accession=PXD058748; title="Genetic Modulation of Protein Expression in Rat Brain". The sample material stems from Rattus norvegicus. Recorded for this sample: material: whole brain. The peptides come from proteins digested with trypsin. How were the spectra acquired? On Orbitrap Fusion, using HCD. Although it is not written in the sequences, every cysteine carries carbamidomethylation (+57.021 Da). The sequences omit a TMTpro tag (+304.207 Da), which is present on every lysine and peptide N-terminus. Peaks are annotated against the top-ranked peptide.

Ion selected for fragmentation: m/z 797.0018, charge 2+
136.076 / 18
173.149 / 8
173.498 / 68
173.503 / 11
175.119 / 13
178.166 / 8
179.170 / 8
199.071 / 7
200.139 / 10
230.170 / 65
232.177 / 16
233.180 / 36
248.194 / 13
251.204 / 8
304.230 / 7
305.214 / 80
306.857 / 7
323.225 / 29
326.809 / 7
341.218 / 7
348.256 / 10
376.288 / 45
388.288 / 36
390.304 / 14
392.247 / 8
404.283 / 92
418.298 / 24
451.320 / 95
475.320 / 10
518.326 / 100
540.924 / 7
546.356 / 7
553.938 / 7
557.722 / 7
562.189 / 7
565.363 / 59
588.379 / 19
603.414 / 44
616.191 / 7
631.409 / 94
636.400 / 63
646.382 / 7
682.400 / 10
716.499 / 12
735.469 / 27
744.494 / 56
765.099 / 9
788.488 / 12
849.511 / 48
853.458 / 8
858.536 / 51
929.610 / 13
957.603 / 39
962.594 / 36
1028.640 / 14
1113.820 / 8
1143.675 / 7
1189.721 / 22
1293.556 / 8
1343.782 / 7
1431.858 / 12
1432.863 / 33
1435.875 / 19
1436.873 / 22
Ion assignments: 451.320 [y1+ +K] | 565.363 [y2+ +N] | 636.400 [y3+ +A] | 735.469 [y4+ +V] | 849.511 [y5+ +N] | 962.594 [y6+ +I] | 1189.721 [y8+ +NI] | 404.283 [b1+ +V] | 518.326 [b2+ +N] | 631.409 [b3+ +I] | 744.494 [b4+ +I] | 858.536 [b5+ +N] | 957.603 [b6+ +V] | 1028.640 [b7+ +A] | 376.288 [a1+] | 603.414 [a3+] | 716.499 [a4+] | 929.610 [a6+] | 788.488 [prec-NH3++] | 341.218 [NII internal] | 305.214 [intact tag]
Candidate peptides:
* VNIINVANK | confident
Modified residues: only the fixed ones
Molecular formula: C59[13C]14H127N15[15N]4O19
Monoisotopic mass: 1591.9907 Da
Precursor mass error: -1.0 ppm
Share of listed intensity explained: 61%
Cleavages seen: 8 of 8
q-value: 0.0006
Protein's organism: Rattus norvegicus
Neutral mass: 1591.989 Da
Stretches of unproven order: none